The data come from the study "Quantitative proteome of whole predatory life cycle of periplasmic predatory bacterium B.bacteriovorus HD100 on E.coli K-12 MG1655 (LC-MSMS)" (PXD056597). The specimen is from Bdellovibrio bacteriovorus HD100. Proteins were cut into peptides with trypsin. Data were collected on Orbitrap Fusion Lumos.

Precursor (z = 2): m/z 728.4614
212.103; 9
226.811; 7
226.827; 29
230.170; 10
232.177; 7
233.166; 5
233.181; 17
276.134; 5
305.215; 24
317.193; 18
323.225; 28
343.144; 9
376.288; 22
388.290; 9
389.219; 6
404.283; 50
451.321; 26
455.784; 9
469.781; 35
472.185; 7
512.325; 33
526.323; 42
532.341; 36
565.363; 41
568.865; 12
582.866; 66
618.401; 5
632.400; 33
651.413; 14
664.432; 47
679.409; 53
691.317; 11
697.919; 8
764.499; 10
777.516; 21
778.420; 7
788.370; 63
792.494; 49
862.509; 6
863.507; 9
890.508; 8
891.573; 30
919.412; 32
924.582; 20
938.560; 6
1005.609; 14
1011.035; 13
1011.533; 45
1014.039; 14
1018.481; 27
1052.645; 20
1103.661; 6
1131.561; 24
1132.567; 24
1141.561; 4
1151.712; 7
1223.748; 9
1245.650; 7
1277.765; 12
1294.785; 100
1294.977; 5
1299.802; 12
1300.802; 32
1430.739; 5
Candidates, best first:
1. (tmtpro)-VQFIVNK(tmtpro), high, 99%
Chemical formula: C56[13C]14H116N12[15N]4O16
Precursor error: -1.6 ppm
Explained intensity: 33%
Bond coverage: 6 of 6
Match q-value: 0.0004
Protein's organism: Bdellovibrio bacteriovorus
Measured neutral mass: 1454.908 Da
Residues the ladder does not order: none
Fragment assignments:
212.103; 9 <?>
226.811; 7 <?>
226.827; 29 <?>
230.170; 10 <?>
232.177; 7 <?>
233.166; 5 <?>
233.181; 17 <?>
276.134; 5 <?>
305.215; 24 <whole tag>
317.193; 18 <?>
323.225; 28 <?>
343.144; 9 <?>
376.288; 22 <a1>
388.290; 9 <?>
389.219; 6 <internal-QFI>
404.283; 50 <b1>
451.321; 26 <y1>
455.784; 9 <?>
469.781; 35 <?>
472.185; 7 <?>
512.325; 33 <?>
526.323; 42 <?>
532.341; 36 <b2>
565.363; 41 <y2>
568.865; 12 <?>
582.866; 66 <?>
618.401; 5 <?>
632.400; 33 <?>
651.413; 14 <a3>
664.432; 47 <y3>
679.409; 53 <b3>
691.317; 11 <?>
697.919; 8 <?>
764.499; 10 <a4>
777.516; 21 <y4>
778.420; 7 <?>
788.370; 63 <?>
792.494; 49 <b4>
862.509; 6 <?>
863.507; 9 <?>
890.508; 8 <?>
891.573; 30 <?>
919.412; 32 <?>
924.582; 20 <y5>
938.560; 6 <?>
1005.609; 14 <b6>
1011.035; 13 <?>
1011.533; 45 <?>
1014.039; 14 <?>
1018.481; 27 <?>
1052.645; 20 <y6>
1103.661; 6 <?>
1131.561; 24 <?>
1132.567; 24 <?>
1141.561; 4 <?>
1151.712; 7 <?>
1223.748; 9 <?>
1245.650; 7 <?>
1277.765; 12 <?>
1294.785; 100 <?>
1294.977; 5 <?>
1299.802; 12 <?>
1300.802; 32 <?>
1430.739; 5 <?>